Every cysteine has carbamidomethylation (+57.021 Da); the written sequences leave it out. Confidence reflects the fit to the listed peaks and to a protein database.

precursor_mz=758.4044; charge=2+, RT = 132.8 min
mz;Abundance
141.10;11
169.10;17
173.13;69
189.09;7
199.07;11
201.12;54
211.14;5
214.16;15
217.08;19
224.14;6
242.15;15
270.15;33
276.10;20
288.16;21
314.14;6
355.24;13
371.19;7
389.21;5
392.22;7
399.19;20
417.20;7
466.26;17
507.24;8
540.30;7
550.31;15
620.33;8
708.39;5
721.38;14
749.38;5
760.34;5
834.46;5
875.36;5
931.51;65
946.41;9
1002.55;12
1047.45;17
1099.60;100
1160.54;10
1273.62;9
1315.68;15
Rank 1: SLSEPAPLTLDTSGK (prob. 0.99)
Mods: none | Molecular formula: C65H110N16O25 | Precursor error: +7.5 ppm | Matched intensity: 80%
Peak annotations:
int PA-CO: 141.10
int PA: 169.10
a2: 173.13
int TS: 189.09
int SE-H2O: 199.07
b2: 201.12
int PL: 211.14
int SE: 217.08
b3-H2O: 270.15
b3: 288.16
int SEP: 314.14
a4: 389.21
y4: 392.22
b4-H2O: 399.19
b4: 417.20
y9^2: 466.26
y5: 507.24
int PLTLD: 540.30
y11^2: 550.31
y6: 620.33
y7: 721.38
y8: 834.46
y9: 931.51
y10: 1002.55
y11: 1099.60
y13: 1315.68

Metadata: Species sampled: Homo sapiens. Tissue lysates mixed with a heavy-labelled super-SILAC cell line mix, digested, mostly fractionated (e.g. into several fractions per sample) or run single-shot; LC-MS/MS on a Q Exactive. Sample conditions: material: cell line. Fragmentation method: HCD.